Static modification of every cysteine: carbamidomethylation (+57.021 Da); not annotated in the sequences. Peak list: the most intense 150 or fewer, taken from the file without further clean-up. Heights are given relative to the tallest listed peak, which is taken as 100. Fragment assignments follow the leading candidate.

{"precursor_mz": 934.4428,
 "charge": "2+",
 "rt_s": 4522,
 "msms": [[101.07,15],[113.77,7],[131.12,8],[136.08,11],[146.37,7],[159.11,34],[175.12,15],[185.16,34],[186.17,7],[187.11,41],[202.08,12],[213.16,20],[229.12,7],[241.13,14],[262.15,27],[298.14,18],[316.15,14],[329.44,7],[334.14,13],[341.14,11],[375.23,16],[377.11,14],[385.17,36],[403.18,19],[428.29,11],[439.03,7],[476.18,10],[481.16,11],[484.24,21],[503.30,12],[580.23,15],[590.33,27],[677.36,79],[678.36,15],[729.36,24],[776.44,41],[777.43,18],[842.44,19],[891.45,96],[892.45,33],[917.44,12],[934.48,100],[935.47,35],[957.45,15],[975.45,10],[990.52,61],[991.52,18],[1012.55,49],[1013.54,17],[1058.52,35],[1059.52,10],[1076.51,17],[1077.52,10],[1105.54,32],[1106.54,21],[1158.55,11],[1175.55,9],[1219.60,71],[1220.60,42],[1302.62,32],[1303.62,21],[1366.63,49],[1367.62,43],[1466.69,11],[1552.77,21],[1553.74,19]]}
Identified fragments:
y1+ +R 175.12
y2+ +S 262.15
y3+ +L 375.23
y4+ +Q 503.30
y5+ +S 590.33
y6+ +S 677.36
y7+ +V 776.44
y8+ +D 891.45
y9+ +V 990.52
y10+ +D 1105.54
y11+ +N 1219.60
y12+ +M[Oxidation] 1366.63
b2+ +SV 187.11
b3+ +E 316.15
b4+ +S 403.18
b3-H2O+ 298.14
b4-H2O+ 385.17
b5-H2O+ 484.24
a2+ 159.11
internal VE 229.12
internal SVM[Oxidation] 334.14
internal M[Oxidation]ND 377.11
internal VM[Oxidation]ND 476.18
imm. Q 101.07
y6+ isotope 678.36
y7+ isotope 777.43
y8+ isotope 892.45
y9+ isotope 991.52
y10+ isotope 1106.54
y11+ isotope 1220.60
First choice: SVESVM[Oxidation]NDVDVSSQLSR
Certainty: confident, 99%
Also possible: none found
Mods: oxidation on M6 | Elemental formula: C74H126N22O32S | Theoretical neutral mass: 1866.8629 Da | Mass error: +4.3 ppm | Share of listed intensity explained: 57% | Bond coverage: 15 of 16 | Termini: one end was not made by the enzyme | Order taken from the database: S1-V2

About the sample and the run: Digestion: trypsin. The fragmentation method was HCD.